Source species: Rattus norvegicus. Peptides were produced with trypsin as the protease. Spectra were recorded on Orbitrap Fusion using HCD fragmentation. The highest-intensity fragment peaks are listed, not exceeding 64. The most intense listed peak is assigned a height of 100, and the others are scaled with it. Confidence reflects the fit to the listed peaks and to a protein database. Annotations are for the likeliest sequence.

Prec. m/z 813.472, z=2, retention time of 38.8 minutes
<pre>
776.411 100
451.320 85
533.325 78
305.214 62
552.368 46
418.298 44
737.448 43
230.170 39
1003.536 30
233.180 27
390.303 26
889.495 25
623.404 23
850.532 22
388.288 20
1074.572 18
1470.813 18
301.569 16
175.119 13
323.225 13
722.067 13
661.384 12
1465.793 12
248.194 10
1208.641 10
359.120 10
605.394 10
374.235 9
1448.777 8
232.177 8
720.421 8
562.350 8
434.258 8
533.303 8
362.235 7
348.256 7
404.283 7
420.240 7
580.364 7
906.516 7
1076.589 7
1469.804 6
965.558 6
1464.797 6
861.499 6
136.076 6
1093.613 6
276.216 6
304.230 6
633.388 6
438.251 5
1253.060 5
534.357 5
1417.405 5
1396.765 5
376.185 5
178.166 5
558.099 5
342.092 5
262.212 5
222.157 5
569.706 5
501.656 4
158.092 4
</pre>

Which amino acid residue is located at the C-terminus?
Lysine (K)

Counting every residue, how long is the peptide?
9 residues long.

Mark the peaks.
451.320 (y1) | 552.368 (y2) | 623.404 (y3) | 737.448 (y4) | 850.532 (y5) | 965.558 (y6) | 1093.613 (y7) | 1208.641 (y8) | 418.298 (b1) | 533.325 (b2) | 661.384 (b3) | 776.411 (b4) | 889.495 (b5) | 1003.536 (b6) | 1074.572 (b7) | 534.357 (y2-H2O) | 605.394 (y3-H2O) | 720.421 (y4-NH3) | 1076.589 (y7-NH3) | 390.303 (a1) | 633.388 (a3) | 861.499 (a5) | 359.120 (int(DQD)) | 305.214 (whole tag)

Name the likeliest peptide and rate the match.
1. (tmtpro)-LDQDINATK(tmtpro), probability 99%

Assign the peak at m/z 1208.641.
At m/z 1208.641: y8, corresponding to the last 8 residues (DQDINATK), charge 1+.

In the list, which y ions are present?
y1, y2, y3, y4, y5, y6, y7 and y8.